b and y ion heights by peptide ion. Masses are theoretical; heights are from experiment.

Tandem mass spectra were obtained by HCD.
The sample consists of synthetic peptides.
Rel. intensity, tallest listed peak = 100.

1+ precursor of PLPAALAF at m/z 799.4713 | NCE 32
166.086	3	y1
211.144	43	b2
237.123	10	y2
308.197	17	b3
350.207	3	y3
379.234	41	b4
450.271	100	b5
563.355	57	b6
589.334	86	y6
634.392	27	b7
702.419	7	y7

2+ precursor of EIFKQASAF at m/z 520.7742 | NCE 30
166.086	100	y1
237.123	27	y2
243.134	18	b2
324.155	3	y3
390.202	2	b3
399.711	3	y7++
518.297	2	b4
523.251	3	y5
646.356	3	b5
651.346	16	y6
717.393	5	b6
798.414	31	y7
804.425	5	b7
875.462	7	b8

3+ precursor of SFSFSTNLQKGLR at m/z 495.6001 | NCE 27
175.119	3	y1
235.108	21	b2
322.140	4	b3
345.224	4	y3
357.735	1	y6++
414.756	2	y7++
465.280	6	y8++
473.319	4	y4
508.796	25	y9++
582.330	20	y10++
601.378	4	y5
625.846	100	y11++
699.380	2	y12++
714.462	2	y6
828.505	2	y7
929.553	2	y8
1016.585	4	y9

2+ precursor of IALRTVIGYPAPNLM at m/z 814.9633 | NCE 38
150.058	9	y1
185.128	5	b2
263.142	17	y2
377.185	9	y3
454.314	17	b4
474.238	90	y4
545.275	7	y5
555.361	8	b5
642.328	15	y6
654.430	21	b6
767.514	34	b7
824.535	54	b8
987.599	100	b9
1084.651	13	b10
1155.688	100	b11
1366.784	13	b13

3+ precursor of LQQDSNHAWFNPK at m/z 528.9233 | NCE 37
147.113	24	y1
242.150	21	b2
244.166	100	y2
358.208	22	y3
450.230	11	y7++
505.277	16	y4
550.767	9	y9++
608.281	10	y10++
672.310	1	y11++
691.356	30	y5
762.393	29	y6
899.452	10	y7
1013.495	3	y8
1215.554	4	y10

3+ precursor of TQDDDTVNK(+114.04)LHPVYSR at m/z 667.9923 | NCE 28
175.119	4	y1
230.114	32	b2
262.151	2	y2
311.171	3	y5++
345.140	6	b3
379.701	3	y6++
425.214	5	y3
436.243	2	y7++
557.312	4	y8++
614.333	16	y9++
621.336	48	y5
663.867	10	y10++
714.391	12	y11++
758.394	19	y6
771.905	14	y12++
829.418	21	y13++
871.478	7	y7
886.932	100	y14++
1227.659	3	y9

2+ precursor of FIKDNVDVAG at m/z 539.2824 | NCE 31
147.076	54	y2
246.145	5	y3
261.160	12	b2
359.200	2	b6++
389.255	2	b3
416.714	57	b7++
466.248	7	b8++
504.282	4	b4
618.325	7	b5
717.393	13	b6
817.405	10	y8
832.420	100	b7
931.488	25	b8

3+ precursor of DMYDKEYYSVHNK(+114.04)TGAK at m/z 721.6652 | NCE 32
147.113	35	y1
218.150	13	y2
247.075	54	b2
275.171	28	y3
376.219	26	y4
410.138	9	b3
435.233	90	y7++
484.767	11	y8++
525.165	8	b4
528.283	19	y9++
609.815	25	y10++
618.357	33	y5
691.347	37	y11++
732.400	90	y6
755.868	42	y12++
773.319	7	b12++
782.303	21	b6
819.915	41	y13++
869.459	100	y7
877.429	74	y14++
945.366	28	b7
958.961	60	y15++
968.527	16	y8
1055.559	41	y9
1108.429	9	b8
1195.461	11	b9
1218.623	27	y10
1381.686	16	y11

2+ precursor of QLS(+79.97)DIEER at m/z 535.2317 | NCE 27
175.119	20	y1
242.150	10	b2
304.162	53	y2
433.204	100	y3
471.202	1	y7++
524.175	2	b4
546.288	42	y4
661.315	20	y5
828.313	29	y6
941.398	3	y7

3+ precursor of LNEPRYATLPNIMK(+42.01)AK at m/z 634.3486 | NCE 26
147.113	3	y1
218.150	2	y2
228.134	8	b2
357.177	4	b3
388.255	6	y3
422.241	100	y7++
473.243	7	b8++
478.784	5	y8++
519.296	16	y4
529.785	3	b9++
632.380	12	y5
635.333	2	b11++
746.423	17	y6
757.395	4	b13++
772.935	22	y13++
837.456	17	y14++
843.476	79	y7
894.477	15	y15++
945.479	33	b8
956.560	2	y8
1058.563	54	b9
1269.659	2	b11